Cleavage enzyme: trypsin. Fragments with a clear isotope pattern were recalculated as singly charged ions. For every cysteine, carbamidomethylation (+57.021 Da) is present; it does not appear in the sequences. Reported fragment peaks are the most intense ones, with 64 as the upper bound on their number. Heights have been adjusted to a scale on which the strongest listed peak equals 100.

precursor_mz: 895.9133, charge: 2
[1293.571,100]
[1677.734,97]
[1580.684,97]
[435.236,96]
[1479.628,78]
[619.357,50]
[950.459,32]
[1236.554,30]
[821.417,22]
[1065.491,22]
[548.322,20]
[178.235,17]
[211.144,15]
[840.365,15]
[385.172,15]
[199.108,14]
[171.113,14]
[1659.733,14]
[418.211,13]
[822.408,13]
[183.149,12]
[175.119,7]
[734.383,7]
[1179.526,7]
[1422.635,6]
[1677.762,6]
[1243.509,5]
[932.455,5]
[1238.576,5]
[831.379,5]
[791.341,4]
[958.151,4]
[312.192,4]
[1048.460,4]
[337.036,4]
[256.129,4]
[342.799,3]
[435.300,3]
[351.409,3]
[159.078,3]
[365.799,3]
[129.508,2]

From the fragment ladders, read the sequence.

Neutral mass 1789.812 Da (precursor m/z 895.9133, 2+).

The y-ion series, read from the C-terminus, with a start of 19.018 (water plus a proton):
y1 175.119: +156.101 = R
y3 435.236: +260.117 = tentatively L/I + M(+15.99), or P + Y, order unknown
y4 548.322: +113.086 = L/I
y5 619.357: +71.035 = A
y6 734.383: +115.026 = D
y7 821.417: +87.034 = S
y8 950.459: +129.042 = E
y9 1065.491: +115.032 = D
y10 1179.526: +114.035 = N
y11 1236.554: +57.028 = G
y12 1293.571: +57.017 = G
y14 1479.628: +186.057 = tentatively A + D, or E + G, order unknown
y15 1580.684: +101.056 = T
y16 1677.734: +97.050 = P
From the last y ion up to MH+: 113.09 = L/I

Beginning at a proton (1.007), read the b ions from the N-terminus:
b2 211.144: +210.137 = tentatively L/I + P, order unknown
b3 312.192: +101.048 = T
b(n) 1243.509: +931.317 = an open gap

These singly charged ions give only part of the sequence: LPT(186.057 Da)GGNDESDAL(260.117 Da)R. Read L as L or I.

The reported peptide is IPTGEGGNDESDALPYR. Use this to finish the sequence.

Gap 186.057 -> GE (186.064)
Gap 260.117 -> PY (260.116)
The peptide's calculated mass is 1789.812 Da.

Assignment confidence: firm, 99%
Fragment matches:
m/z 159.078: int. TG
m/z 171.113: int. PT-CO
m/z 175.119: y1
m/z 183.149: a2
m/z 199.108: int. PT
m/z 211.144: b2
m/z 256.129: int. PTG
m/z 312.192: b3
m/z 385.172: int. PTGE
m/z 418.211: y3-NH3
m/z 435.236: y3
m/z 548.322: y4
m/z 619.357: y5
m/z 734.383: y6
m/z 821.417: y7
m/z 932.455: y8-H2O
m/z 950.459: y8
m/z 1048.460: y9-NH3
m/z 1065.491: y9
m/z 1179.526: y10
m/z 1236.554: y11
m/z 1243.509: b13
m/z 1293.571: y12
m/z 1479.628: y14
m/z 1580.684: y15
m/z 1659.733: y16-H2O
m/z 1677.734: y16